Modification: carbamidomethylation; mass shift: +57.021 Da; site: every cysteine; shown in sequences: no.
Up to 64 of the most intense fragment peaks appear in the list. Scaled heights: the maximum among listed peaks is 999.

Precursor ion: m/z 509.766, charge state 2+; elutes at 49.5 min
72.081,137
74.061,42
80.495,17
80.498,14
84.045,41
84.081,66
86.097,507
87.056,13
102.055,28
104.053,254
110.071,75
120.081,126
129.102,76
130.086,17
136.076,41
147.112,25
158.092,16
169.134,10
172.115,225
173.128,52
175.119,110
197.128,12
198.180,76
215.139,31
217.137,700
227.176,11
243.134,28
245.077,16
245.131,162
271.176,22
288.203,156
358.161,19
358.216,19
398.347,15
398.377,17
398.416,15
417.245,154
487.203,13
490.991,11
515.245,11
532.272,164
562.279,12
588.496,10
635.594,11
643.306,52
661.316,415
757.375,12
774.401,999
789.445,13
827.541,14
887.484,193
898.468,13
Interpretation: MLLEDELR
Probability: 0.99
Modified residues: none | From protein: ADP-ribosylation factor (G4VDJ6) | Species: Schistosoma mansoni
Assigned peaks: 774.401 y6 | 217.137 a2 | 86.097 immonium L/I | 661.316 y5 | 104.053 immonium M | 887.484 y7 | 532.272 y4 | 245.131 b2 | 288.203 y2 | 417.245 y3 | 175.119 y1 | 643.306 y5-H2O | 84.045 immonium E-H2O | 215.139 LE-CO internal | 243.134 LE internal | 102.055 immonium E | 271.176 y2-NH3 | 358.161 LED internal | 358.216 b3 | 245.077 ED internal | 158.092 y1-NH3 | 487.203 LEDE internal | 757.375 y6-NH3 | 515.245 y4-NH3 | 227.176 LL internal

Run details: The specimen is from Schistosoma mansoni. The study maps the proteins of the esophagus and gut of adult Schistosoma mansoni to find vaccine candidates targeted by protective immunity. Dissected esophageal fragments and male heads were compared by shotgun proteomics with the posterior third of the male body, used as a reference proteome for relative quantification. enzyme=trypsin.